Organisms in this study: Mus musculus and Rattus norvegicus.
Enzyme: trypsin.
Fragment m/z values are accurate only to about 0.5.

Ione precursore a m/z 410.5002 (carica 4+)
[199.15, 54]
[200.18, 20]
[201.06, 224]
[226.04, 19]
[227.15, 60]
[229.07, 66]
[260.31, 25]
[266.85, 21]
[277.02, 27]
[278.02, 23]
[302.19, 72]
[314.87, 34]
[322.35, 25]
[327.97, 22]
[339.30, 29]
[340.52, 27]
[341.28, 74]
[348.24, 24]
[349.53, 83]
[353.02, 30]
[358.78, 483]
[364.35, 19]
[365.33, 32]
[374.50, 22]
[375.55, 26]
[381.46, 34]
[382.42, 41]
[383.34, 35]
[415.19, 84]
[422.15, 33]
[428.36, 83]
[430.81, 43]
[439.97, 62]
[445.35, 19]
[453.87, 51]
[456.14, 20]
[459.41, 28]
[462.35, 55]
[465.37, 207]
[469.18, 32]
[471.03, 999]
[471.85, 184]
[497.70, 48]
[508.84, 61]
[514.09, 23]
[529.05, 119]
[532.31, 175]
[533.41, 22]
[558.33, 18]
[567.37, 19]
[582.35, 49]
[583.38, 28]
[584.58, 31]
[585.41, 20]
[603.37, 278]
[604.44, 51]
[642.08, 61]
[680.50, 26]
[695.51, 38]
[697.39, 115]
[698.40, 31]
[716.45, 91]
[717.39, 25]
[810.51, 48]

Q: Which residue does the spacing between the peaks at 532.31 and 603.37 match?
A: Observed 71.06, residue mass 71.04, matched to alanine (A).

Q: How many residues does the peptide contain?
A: Residues: 14.

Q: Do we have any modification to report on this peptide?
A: Yes. On the peptide: carbamidomethylation on K12.

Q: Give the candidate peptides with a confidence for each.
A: DLKPENLLLASK[Carbamidomethyl]LK
How sure: very likely

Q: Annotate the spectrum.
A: 532.31 -> y4; 603.37 -> y5; 716.45 -> y6; 358.78 -> y6^2+; 415.19 -> y7^2+; 529.05 -> y9^2+; 471.03 -> y12^3+; 229.07 -> b2; 697.39 -> b6; 810.51 -> b7; 201.06 -> a2; 428.36 -> y11^3+ or y3-17; 533.41 -> y4 iso1; 604.44 -> y5 iso1; 717.39 -> y6 iso1

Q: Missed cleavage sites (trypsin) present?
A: None.